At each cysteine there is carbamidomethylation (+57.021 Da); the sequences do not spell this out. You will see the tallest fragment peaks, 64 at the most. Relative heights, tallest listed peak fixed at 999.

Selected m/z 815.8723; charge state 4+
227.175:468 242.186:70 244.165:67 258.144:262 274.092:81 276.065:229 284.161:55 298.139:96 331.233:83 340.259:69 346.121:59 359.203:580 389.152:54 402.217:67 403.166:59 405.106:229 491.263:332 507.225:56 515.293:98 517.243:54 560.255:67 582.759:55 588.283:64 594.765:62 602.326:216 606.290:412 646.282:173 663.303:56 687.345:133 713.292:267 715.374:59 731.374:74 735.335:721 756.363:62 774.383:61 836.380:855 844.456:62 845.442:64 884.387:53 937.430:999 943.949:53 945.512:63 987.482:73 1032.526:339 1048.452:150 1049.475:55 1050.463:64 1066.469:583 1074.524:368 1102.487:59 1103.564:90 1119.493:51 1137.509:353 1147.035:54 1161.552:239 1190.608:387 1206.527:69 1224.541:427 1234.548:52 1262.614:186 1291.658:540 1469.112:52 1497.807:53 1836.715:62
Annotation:
331.233,y3 +IAK
491.263,y4 +C
606.290,y5 +D
735.335,y6 +E
836.380,y7 +T
937.430,y8 +T
1066.469,y9 +E
1137.509,y10 +A
1224.541,y11 +S
242.186,b2 +LK
402.217,b3 +C
517.243,b4 +D
646.282,b5 +E
1050.463,b8 +W(diox)SV
582.759,b9++ +N
588.283,y5-H2O
1048.452,y9-H2O
1119.493,y10-H2O
560.255,y10-H2O++
1206.527,y11-H2O
1147.035,y21-NH3++
258.144,internal VSA
276.065,internal CD
346.121,internal TED
389.152,internal ECV
403.166,internal IEC
405.106,internal CDE
Hits:
* LKCDEW(diox)SVNSVGKIECVSAETTEDCIAK (85%)
Modifications: dioxidation on W6
Monoisotopic mass: 3259.4683 Da
Intensity explained: 55%
Bond coverage: 15 of 27
Protein: Serotransferrin (TF, P02787)
Position in protein: 372-399
Species: Homo sapiens
Order not shown by the fragments: L1-K2, W6-V8, S10-V17, I26-K28

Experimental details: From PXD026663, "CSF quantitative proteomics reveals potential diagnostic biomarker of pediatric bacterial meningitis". The origin of the sample is Homo sapiens. Conditions of this sample: material: cerebrospinal fluid. The peptides come from proteins digested with trypsin. Tandem mass spectra were obtained on Q Exactive. Fragment m/z values are singly charged equivalents where a charge could be assigned, and as recorded otherwise.